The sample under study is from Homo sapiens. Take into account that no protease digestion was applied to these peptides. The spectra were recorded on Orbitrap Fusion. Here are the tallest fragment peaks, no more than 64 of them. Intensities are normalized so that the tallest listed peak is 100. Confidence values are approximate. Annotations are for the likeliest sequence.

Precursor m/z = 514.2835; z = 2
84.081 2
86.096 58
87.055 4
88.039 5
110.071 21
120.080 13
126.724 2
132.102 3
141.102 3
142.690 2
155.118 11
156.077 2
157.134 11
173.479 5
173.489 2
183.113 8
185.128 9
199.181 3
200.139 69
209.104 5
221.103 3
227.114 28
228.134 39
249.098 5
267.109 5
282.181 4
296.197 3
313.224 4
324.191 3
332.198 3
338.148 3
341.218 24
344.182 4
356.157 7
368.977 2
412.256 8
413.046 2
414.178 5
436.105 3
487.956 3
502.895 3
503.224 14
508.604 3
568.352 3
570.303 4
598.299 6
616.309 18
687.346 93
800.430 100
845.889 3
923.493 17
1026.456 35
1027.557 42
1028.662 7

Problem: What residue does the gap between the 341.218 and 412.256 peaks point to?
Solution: Between the peaks lies a gap of 71.038, matching alanine (A), for which the residue mass is 71.037.

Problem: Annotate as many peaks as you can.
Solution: 227.114 -> y2 +HA, 356.157 -> y3 +E, 503.224 -> y4 +F, 616.309 -> y5 +L, 687.346 -> y6 +A, 800.430 -> y7 +I, 228.134 -> b2 +NL, 341.218 -> b3 +I, 412.256 -> b4 +A, 209.104 -> y2-H2O, 338.148 -> y3-H2O, 598.299 -> y5-H2O, 324.191 -> b3-NH3, 87.055 -> a1, 200.139 -> a2, 313.224 -> a3, 1027.557 -> parent, 157.134 -> int IA-CO, 185.128 -> int IA, 249.098 -> int EH-H2O, 267.109 -> int EH, 332.198 -> int ALF, 414.178 -> int FEH, 86.096 -> Imm-L/I, 110.071 -> Imm-H, 120.080 -> Imm-F

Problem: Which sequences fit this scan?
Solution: NLIALFEHA, high, 99%

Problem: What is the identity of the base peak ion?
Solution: Ion: y7. m/z: 800.430. Corresponds to the last 7 residues (IALFEHA), charge 1+.